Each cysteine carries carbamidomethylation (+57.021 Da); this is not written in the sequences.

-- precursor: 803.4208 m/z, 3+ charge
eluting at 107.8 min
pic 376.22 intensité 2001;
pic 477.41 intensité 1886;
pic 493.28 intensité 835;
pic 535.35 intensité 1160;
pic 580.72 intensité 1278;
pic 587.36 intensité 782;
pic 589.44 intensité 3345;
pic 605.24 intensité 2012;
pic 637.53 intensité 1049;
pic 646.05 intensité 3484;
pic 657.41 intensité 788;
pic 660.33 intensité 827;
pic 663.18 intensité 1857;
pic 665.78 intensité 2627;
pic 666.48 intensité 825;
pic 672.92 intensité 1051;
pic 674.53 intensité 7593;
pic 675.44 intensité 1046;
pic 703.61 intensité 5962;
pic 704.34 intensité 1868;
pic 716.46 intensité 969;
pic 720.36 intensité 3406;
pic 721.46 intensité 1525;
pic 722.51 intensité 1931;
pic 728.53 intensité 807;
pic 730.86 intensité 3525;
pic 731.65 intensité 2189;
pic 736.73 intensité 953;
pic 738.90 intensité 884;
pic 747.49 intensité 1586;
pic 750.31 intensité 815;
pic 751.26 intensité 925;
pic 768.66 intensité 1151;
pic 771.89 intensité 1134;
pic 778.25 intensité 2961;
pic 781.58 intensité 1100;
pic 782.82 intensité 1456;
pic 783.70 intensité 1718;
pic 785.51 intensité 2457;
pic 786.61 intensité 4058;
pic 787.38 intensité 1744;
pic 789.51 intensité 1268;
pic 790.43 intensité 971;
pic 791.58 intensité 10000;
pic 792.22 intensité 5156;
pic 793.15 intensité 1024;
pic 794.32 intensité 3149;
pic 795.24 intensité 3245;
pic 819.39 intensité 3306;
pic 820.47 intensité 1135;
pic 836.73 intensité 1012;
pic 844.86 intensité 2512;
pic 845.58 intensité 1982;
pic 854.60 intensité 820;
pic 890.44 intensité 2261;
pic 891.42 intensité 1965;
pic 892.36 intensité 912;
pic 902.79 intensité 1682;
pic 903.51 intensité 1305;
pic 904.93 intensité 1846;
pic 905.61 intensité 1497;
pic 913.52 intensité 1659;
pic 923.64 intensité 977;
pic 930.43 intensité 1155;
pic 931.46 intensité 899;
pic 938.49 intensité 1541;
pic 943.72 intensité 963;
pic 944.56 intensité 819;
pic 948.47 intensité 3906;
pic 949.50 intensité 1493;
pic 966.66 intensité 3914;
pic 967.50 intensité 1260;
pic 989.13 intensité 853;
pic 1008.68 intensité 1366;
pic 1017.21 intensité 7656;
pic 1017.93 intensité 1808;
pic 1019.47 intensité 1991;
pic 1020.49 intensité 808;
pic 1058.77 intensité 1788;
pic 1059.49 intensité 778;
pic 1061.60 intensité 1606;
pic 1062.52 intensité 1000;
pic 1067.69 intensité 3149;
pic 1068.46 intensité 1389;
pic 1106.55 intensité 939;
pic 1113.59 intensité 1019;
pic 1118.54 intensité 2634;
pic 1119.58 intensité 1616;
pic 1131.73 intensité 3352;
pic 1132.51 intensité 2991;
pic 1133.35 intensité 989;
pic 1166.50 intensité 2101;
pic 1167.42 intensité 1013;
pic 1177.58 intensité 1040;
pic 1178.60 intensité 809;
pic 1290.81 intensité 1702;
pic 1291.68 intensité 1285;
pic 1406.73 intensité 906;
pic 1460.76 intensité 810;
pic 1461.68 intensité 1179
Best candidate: HAVTNNLNLEALGIEVDQTTQK - 0.99
Modifications: none | Theoretical neutral mass: 2407.2343 Da | Matched intensity: 45% | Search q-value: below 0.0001 | Observed mass: 2407.241 Da
Peaks accounted for:
376.22	y3
477.41	y4
587.36	y5-H2O
589.44	b11++
605.24	y5
646.05	b12++
674.53	b13++
716.46	y13++
720.36	y6
721.46	y6 iso1
730.86	b14++
750.31	b7
786.61	b15-H2O++
795.24	b15++
819.39	y7
820.47	y7 iso1
844.86	b16++
902.79	b17++
930.43	y8-H2O
943.72	y17++
948.47	y8
949.50	y8 iso1
966.66	b18++
1017.21	b19++
1059.49	b20-NH3++
1061.60	y9
1062.52	y9 iso1
1067.69	b20++
1106.55	b10
1118.54	y10
1119.58	y10 iso1
1131.73	b21++
1177.58	b11
1178.60	b11 iso1
1290.81	b12
1291.68	b12 iso1
1460.76	b14

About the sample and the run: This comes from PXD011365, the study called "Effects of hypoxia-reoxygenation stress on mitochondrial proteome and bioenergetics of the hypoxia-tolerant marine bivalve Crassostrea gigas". Taxonomy: Magallana gigas. Experimental condition: material: gill mitochondria; extract: phosphoprotein-enriched mitochondrial proteins. Digestion was done with trypsin. Tandem mass spectra were obtained by CID. Fragment m/z values are accurate only to about 0.5.